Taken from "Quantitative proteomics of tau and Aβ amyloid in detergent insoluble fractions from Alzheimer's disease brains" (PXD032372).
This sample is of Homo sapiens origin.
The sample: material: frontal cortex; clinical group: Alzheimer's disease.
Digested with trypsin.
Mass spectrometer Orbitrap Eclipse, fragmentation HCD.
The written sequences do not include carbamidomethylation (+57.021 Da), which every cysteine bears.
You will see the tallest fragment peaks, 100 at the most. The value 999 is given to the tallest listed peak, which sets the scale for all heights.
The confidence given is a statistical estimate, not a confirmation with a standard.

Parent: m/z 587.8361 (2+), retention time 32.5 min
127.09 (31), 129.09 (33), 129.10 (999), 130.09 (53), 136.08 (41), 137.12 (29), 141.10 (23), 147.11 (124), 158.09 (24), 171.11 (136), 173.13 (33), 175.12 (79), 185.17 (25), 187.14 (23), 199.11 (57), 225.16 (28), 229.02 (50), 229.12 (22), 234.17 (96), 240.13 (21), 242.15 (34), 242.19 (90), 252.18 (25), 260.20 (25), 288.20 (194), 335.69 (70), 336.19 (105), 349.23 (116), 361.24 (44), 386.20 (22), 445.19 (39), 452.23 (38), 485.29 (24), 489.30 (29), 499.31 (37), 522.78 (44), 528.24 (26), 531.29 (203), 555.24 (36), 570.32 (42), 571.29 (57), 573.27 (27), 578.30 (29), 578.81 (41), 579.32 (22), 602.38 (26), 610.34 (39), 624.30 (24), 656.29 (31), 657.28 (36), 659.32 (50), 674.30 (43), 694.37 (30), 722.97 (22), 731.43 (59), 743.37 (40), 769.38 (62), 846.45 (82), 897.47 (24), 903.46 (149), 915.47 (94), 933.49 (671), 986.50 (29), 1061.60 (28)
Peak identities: 147.11 y1+, 260.20 y2+, 361.24 y3+, 489.30 y4+, 602.38 y5+, 731.43 y6+, 846.45 y7+, 933.49 y8+, 531.29 y9++, 242.19 b2+, 915.47 b8+, 129.10 y1-H2O+, 130.09 y1-NH3+, 522.78 y9-NH3++, 225.16 b2-NH3+, 897.47 b8-H2O+, 579.32 precursor-NH3++, 445.19 SDEL internal
Sequence: LKSDELQTIK (99%)
PTMs: none; Molecular formula: C51H91N13O18; Theoretical neutral mass: 1173.6605 Da; Precursor mass error: -2.4 ppm; Share of listed intensity explained: 54%; Bonds covered: 9 of 9; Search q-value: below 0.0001; Protein match: RNA-binding Raly-like protein (RALYL, Q86SE5); Neutral mass: 1173.658 Da; Residues the ladder does not order: none